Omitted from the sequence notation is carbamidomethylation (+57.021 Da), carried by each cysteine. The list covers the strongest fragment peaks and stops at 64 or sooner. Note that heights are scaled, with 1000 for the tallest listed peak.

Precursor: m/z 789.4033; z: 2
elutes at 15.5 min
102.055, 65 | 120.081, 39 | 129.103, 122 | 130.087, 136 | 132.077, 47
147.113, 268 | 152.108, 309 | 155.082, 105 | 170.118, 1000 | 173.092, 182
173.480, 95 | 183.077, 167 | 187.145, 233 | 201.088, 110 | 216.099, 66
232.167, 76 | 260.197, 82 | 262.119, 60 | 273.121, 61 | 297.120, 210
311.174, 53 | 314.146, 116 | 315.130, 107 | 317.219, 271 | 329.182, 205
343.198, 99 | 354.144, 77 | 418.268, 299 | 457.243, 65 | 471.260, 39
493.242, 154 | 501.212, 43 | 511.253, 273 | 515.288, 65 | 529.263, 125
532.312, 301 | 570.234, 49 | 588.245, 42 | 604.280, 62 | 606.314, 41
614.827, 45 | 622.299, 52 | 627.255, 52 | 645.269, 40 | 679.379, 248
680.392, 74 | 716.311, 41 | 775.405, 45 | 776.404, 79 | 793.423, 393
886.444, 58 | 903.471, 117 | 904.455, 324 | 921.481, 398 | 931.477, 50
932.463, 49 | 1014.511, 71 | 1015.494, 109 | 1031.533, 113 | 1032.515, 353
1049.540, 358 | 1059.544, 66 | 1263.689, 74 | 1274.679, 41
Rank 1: EANK(+86.04)QQNFNTGIK (good)
From protein: Spectrin alpha chain, non-erythrocytic 1 (Sptan1, P16546); Position in protein: 1656-1668; Order taken from the database: E1-A2
Peak identities:
102.055, 65 <a1> | 120.081, 39 <immonium F> | 129.103, 122 <y1-H2O> | 130.087, 136 <y1-NH3> | 132.077, 47 <?>
147.113, 268 <y1> | 152.108, 309 <?> | 155.082, 105 <?> | 170.118, 1000 <?> | 173.092, 182 <a2>
173.480, 95 <?> | 183.077, 167 <b2-H2O> | 187.145, 233 <?> | 201.088, 110 <b2> | 216.099, 66 <internal NT>
232.167, 76 <?> | 260.197, 82 <y2> | 262.119, 60 <internal NF> | 273.121, 61 <internal NTG> | 297.120, 210 <b3-H2O>
311.174, 53 <?> | 314.146, 116 <?> | 315.130, 107 <b3> | 317.219, 271 <y3> | 329.182, 205 <internal NK(+86.04)>
343.198, 99 <internal K(+86.04)Q> | 354.144, 77 <?> | 418.268, 299 <y4> | 457.243, 65 <internal NK(+86.04)Q> | 471.260, 39 <internal K(+86.04)QQ>
493.242, 154 <?> | 501.212, 43 <?> | 511.253, 273 <b4-H2O> | 515.288, 65 <y5-NH3> | 529.263, 125 <b4>
532.312, 301 <y5> | 570.234, 49 <?> | 588.245, 42 <?> | 604.280, 62 <?> | 606.314, 41 <?>
614.827, 45 <?> | 622.299, 52 <?> | 627.255, 52 <?> | 645.269, 40 <?> | 679.379, 248 <y6>
680.392, 74 <?> | 716.311, 41 <?> | 775.405, 45 <y7-H2O> | 776.404, 79 <?> | 793.423, 393 <y7>
886.444, 58 <?> | 903.471, 117 <y8-H2O> | 904.455, 324 <y8-NH3> | 921.481, 398 <y8> | 931.477, 50 <?>
932.463, 49 <?> | 1014.511, 71 <?> | 1015.494, 109 <?> | 1031.533, 113 <y9-H2O> | 1032.515, 353 <y9-NH3>
1049.540, 358 <y9> | 1059.544, 66 <?> | 1263.689, 74 <?> | 1274.679, 41 <?>

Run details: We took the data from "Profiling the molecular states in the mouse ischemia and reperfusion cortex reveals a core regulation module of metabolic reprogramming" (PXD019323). The sample was obtained from Mus musculus. The digestion used trypsin. Instrument and fragmentation method: Q Exactive Plus, HCD.